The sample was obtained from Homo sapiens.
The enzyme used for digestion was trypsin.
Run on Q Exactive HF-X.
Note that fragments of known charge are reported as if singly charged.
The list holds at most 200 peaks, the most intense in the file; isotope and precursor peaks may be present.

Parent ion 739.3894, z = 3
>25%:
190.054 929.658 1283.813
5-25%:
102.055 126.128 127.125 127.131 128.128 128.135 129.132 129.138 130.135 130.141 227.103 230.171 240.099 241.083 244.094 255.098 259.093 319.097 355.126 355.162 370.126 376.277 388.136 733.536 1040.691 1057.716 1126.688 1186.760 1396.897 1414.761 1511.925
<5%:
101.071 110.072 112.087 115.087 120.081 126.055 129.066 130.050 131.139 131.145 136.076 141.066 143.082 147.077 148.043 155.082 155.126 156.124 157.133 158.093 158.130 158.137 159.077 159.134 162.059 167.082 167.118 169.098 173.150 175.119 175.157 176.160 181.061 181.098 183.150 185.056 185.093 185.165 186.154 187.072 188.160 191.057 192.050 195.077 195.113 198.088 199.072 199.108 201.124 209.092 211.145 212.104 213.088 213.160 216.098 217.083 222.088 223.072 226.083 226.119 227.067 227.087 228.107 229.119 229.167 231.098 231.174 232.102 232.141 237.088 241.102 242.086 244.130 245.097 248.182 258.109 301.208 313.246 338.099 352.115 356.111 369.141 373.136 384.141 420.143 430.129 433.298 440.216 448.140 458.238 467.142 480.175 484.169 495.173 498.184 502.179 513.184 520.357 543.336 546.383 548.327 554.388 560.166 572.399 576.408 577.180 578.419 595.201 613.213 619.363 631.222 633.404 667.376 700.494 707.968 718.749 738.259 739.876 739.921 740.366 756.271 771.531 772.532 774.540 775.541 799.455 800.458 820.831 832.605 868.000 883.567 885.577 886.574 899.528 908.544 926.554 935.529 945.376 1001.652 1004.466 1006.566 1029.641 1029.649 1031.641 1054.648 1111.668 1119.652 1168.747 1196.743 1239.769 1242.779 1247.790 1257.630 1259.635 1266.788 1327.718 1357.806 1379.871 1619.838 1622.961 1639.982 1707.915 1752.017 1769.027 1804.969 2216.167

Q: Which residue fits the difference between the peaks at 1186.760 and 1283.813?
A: Observed difference: 97.053. Matching residue: proline (P). Residue mass: 97.053.

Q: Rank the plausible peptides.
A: [+42.0106]-M[+15.9949]EEEQDLPEQPVK[+229.1629]K[+229.1629] (99%)

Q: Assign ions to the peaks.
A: [(376.277, "y1"), (733.536, "y2"), (832.605, "y3"), (929.658, "y4"), (1057.716, "y5"), (1186.760, "y6"), (1283.813, "y7"), (1396.897, "y8"), (1511.925, "y9"), (1639.982, "y10"), (1769.027, "y11"), (190.054, "b1"), (319.097, "b2"), (448.140, "b3"), (577.180, "b4"), (1040.691, "y5-NH3"), (1168.747, "y6-H2O"), (1266.788, "y7-NH3"), (633.404, "y7-H2O^2"), (1379.871, "y8-NH3"), (1622.961, "y10-NH3"), (255.098, "b2-CH4SO"), (384.141, "b3-CH4SO"), (430.129, "b3-H2O"), (513.184, "b4-CH4SO"), (756.271, "b6-CH4SO"), (162.059, "a1"), (420.143, "a3"), (2216.167, "prec"), (183.150, "LP-CO internal"), (199.108, "PE-CO internal"), (201.124, "DL-CO internal"), (209.092, "PE-H2O internal"), (211.145, "LP internal"), (216.098, "QD-CO internal"), (226.119, "QP internal"), (227.103, "PE internal"), (229.119, "DL internal"), (231.098, "EE-CO internal"), (240.099, "EQ-H2O internal"), (241.083, "EE-H2O internal"), (244.094, "QD internal"), (258.109, "EQ internal"), (259.093, "EE internal"), (355.126, "EQD-H2O internal"), (355.162, "PEQ internal"), (370.126, "EEE-H2O internal"), (373.136, "EQD internal"), (388.136, "EEE internal"), (502.179, "EEQD internal"), (554.388, "PVK[+229.1629] internal"), (908.544, "PEQPVK[+229.1629] internal"), (101.071, "Q immonium"), (102.055, "E immonium"), (230.171, "cleaved tag"), (126.128, "tag reporter"), (127.125, "tag reporter"), (127.131, "tag reporter"), (128.128, "tag reporter"), (128.135, "tag reporter"), (129.132, "tag reporter"), (129.138, "tag reporter"), (130.135, "tag reporter"), (130.141, "tag reporter"), (131.139, "tag reporter"), (131.145, "tag reporter"), (191.057, "b1 isotope"), (228.107, "PE internal isotope"), (231.174, "cleaved tag isotope"), (232.102, "EE-CO internal isotope"), (241.102, "EQ-H2O internal isotope"), (242.086, "EE-H2O internal isotope"), (245.097, "QD internal isotope")]

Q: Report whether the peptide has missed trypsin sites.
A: Yes, 1; the enzyme did not cut after K13.

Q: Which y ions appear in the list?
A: y1, y2, y3, y4, y5, y6, y7, y8, y9, y10 and y11.